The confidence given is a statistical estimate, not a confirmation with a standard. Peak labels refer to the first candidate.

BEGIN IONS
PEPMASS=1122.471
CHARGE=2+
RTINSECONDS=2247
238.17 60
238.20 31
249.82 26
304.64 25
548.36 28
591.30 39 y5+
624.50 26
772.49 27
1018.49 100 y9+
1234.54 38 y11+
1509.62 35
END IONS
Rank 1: EDSC(+57.02)QLNYSEGPC(+57.02)LGMQQK (possible)
Observed mass: 2242.927 Da

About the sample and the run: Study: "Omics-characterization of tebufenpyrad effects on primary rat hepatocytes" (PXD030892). Material from Rattus norvegicus was analysed. Conditions of this sample: treatment: vehicle (DMSO); dose: 0 µM (1% DMSO); time: 24 h. The protease here was trypsin. These spectra were measured on Q Exactive.